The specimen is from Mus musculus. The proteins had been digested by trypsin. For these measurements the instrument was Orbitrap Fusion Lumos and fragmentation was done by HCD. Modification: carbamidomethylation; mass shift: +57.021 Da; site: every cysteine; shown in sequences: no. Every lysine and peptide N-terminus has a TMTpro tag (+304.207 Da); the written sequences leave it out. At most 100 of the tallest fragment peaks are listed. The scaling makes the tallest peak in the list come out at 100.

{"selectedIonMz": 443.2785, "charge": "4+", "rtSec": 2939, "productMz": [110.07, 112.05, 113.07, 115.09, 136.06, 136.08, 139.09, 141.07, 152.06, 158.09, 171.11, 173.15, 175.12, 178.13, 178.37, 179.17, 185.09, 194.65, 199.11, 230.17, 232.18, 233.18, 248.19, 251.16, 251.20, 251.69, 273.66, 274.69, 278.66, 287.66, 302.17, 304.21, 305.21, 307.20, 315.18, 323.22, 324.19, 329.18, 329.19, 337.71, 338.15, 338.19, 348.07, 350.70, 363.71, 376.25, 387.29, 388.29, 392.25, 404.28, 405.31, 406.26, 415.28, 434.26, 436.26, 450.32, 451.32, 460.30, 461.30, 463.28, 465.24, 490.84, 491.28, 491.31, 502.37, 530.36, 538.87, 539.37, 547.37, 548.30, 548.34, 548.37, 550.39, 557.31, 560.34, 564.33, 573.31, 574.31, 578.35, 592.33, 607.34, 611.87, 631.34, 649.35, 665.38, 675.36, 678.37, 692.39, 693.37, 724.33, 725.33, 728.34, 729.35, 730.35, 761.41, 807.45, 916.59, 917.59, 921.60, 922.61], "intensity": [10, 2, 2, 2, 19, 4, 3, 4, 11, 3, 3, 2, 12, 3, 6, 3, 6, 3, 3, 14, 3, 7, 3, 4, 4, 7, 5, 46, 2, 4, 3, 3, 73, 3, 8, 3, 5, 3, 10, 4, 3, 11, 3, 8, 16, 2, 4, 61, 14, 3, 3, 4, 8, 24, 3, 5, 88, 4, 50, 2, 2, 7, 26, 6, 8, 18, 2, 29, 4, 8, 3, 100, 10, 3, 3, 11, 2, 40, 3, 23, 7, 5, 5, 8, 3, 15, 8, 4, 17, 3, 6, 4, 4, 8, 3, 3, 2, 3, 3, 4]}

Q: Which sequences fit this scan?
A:
  EGTTPKPK	0.99

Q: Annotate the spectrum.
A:
171.11 internal TP-CO
199.11 internal TP
274.69 y(2)^2+
305.21 whole tag
406.26 a(1)
434.26 b(1)
451.32 y(1)
463.28 a(2)
490.84 y(3)^2+
491.28 b(2)
530.36 y(2)-H2O
539.37 y(4)^2+
548.37 y(2)
564.33 a(3)
574.31 b(3)-H2O
592.33 b(3)
611.87 b(6)^2+
665.38 a(4)
675.36 b(4)-H2O
693.37 b(4)

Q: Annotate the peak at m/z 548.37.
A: You are looking at y(2) at m/z 548.37, which corresponds to the last 2 residues (PK), charge 1+.

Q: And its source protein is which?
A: Large ribosomal subunit protein eL37 (Rpl37, Q9D823), residues 80 to 87.

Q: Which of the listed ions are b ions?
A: b1, b2, b3, b4 and b6.

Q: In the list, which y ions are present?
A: y1, y2, y3 and y4.